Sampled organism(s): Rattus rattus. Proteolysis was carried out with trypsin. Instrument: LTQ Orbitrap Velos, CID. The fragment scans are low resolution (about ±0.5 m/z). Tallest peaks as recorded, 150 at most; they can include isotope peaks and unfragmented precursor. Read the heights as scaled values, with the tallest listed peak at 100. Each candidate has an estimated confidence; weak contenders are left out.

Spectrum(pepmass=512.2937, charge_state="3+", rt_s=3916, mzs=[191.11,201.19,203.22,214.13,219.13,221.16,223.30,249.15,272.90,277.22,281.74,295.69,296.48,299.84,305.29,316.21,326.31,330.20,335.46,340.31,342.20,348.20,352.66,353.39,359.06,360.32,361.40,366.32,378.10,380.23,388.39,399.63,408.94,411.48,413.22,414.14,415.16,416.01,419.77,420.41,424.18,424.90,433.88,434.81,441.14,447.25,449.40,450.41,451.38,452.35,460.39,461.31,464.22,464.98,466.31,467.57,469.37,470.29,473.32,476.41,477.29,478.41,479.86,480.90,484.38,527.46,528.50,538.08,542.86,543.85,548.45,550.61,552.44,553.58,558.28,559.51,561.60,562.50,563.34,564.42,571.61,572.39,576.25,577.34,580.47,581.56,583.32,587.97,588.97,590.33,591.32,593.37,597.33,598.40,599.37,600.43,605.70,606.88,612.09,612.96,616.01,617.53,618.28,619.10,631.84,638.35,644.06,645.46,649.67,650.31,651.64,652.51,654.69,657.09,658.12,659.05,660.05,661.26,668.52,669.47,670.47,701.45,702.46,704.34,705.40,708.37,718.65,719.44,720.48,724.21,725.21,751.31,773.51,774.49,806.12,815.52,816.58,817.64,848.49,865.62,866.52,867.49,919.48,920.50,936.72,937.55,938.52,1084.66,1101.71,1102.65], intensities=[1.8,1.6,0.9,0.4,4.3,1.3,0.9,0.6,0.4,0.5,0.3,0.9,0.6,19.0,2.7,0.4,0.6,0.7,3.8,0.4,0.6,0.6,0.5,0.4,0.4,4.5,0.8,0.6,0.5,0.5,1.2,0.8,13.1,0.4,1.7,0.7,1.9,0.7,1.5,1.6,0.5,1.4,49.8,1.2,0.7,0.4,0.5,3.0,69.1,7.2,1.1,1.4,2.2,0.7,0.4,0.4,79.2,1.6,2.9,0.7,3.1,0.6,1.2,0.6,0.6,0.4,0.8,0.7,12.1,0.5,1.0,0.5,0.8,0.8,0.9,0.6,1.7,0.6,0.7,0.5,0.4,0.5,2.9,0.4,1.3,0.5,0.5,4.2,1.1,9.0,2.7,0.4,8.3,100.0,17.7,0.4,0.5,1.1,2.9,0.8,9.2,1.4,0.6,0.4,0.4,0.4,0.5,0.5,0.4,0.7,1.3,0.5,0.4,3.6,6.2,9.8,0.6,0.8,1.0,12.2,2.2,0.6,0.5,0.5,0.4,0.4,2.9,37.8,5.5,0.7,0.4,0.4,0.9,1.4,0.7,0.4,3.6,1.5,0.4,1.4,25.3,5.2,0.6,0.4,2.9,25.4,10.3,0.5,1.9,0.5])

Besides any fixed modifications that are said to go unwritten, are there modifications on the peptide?
Yes, modified as follows: an iTRAQ 8-plex tag on the N-terminus and an iTRAQ 8-plex tag on K8.

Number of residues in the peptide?
Its length is 8 residues.

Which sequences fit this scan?
#1 (+304.21)-DGIEFAFK(+304.21): 99%

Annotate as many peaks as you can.
| m/z | ion |
|---|---|
| 451.38 | y1 |
| 598.40 | y2 |
| 299.84 | y2^2+ |
| 669.47 | y3 |
| 335.46 | y3^2+ |
| 816.58 | y4 |
| 408.94 | y4^2+ |
| 473.32 | y5^2+ |
| 477.29 | b2 |
| 590.33 | b3 |
| 719.44 | b4 |
| 360.32 | b4^2+ |
| 866.52 | b5 |
| 433.88 | b5^2+ |
| 937.55 | b6 |
| 469.37 | b6^2+ |
| 542.86 | b7^2+ |
| 452.35 | y1 13C |
| 478.41 | b2 13C |
| 591.32 | b3 13C |
| 599.37 | y2 13C |
| 670.47 | y3 13C |
| 720.48 | b4 13C |
| 817.64 | y4 13C |
| 867.49 | b5 13C |
| 938.52 | b6 13C |

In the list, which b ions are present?
b2, b3, b4, b5, b6 and b7.

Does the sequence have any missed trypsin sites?
There are none.

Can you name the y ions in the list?
y1, y2, y3, y4 and y5.

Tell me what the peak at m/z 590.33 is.
The peak at m/z 590.33 is assigned to b3, which represents the first 3 residues (DGI), charge 1+.